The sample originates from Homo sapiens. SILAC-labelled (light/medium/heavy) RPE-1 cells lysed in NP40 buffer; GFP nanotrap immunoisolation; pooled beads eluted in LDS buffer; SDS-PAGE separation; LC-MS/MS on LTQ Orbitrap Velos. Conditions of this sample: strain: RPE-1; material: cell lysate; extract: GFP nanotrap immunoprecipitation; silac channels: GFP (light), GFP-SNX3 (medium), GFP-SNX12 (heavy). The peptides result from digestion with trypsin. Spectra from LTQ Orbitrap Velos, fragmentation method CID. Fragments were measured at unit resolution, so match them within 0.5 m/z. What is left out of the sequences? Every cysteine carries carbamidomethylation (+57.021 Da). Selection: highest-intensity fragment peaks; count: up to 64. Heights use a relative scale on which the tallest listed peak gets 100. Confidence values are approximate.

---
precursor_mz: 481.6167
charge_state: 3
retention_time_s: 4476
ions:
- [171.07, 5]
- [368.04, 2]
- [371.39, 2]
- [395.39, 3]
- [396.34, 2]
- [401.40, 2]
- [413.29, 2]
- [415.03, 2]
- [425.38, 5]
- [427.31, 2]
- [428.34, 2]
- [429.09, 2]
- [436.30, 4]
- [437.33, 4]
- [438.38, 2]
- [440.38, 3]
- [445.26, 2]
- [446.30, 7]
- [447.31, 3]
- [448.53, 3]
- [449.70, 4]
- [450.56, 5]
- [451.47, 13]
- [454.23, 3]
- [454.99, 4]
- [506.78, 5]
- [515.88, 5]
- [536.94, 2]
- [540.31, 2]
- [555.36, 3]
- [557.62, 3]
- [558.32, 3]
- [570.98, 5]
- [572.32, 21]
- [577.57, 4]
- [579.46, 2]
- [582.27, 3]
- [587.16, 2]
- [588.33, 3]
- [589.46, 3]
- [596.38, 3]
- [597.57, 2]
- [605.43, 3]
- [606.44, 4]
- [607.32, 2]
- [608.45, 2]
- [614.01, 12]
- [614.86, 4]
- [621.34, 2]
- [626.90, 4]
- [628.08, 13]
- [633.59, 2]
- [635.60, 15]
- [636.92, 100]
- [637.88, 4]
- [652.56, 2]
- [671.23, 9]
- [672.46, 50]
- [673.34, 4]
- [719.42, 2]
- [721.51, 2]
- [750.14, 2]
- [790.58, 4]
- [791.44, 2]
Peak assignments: 555.36 [y4] | 451.47 [y7^2] | 572.32 [y9^2] | 636.92 [y10^2] | 672.46 [y11^2] | 171.07 [b2] | 628.08 [y10-18^2]
ID: VAELEPLK[+8.0142]EQLR[+10.0083]
Probability: 99%
PTMs: a heavy SILAC label on K8 and a heavy SILAC label on R12; Molecular formula: C51[13C]12H109N11[15N]6O20; Calculated mass: 1441.8259 Da; Precursor error: +1.6 ppm; Bonds covered: 5 of 11; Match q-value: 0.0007; Source protein: Calcium-binding and coiled-coil domain-containing protein 1 (CALCOCO1, Q9P1Z2); Residues: 335-346; Species: Homo sapiens; Precursor neutral mass: 1441.828 Da; Stretches of unproven order: L4-E5, P6-K8, E9-R12